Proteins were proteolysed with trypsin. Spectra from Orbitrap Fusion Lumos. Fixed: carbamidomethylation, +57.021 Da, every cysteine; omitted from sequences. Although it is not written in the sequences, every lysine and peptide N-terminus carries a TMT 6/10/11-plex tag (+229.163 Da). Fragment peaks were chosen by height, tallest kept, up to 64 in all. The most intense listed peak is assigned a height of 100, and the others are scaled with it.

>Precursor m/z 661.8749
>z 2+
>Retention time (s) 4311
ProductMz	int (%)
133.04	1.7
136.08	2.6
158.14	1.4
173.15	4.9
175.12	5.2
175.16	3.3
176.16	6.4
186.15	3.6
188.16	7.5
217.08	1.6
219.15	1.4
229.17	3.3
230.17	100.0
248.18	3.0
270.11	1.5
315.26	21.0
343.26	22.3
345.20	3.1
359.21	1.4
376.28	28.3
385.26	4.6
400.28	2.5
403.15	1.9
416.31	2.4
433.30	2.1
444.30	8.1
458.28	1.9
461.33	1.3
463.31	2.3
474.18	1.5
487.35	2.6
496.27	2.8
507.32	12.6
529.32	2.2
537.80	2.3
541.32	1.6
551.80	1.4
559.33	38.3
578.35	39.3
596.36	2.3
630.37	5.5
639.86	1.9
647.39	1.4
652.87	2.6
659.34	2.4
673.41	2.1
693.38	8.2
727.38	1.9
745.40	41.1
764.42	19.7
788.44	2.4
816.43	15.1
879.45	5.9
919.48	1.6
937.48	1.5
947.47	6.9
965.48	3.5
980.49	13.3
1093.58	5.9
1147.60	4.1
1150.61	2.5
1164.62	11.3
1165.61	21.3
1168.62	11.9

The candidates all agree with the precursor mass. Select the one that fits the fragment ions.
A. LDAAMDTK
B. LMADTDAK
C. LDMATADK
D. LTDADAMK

D fits best. The matched b and y ions number 6 for A, 4 for B, 5 for C and 14 for D.

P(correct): 0.99
Peak identities: 230.17 tag ion | 745.40 b5 | 578.35 y3 | 559.33 b3 | 376.28 y1 | 343.26 b1 | 315.26 a1 | 764.42 y5 | 816.43 b6 | 980.49 y7 | 507.32 y2 | 693.38 y4 | 444.30 b2 | 947.47 b7 | 879.45 y6 | 630.37 b4 | 652.87 precursor-H2O++ | 788.44 a6 | 416.31 a2 | 403.15 int(TDAD) | 727.38 b5-H2O | 541.32 b3-H2O | 919.48 a7 | 217.08 int(TD)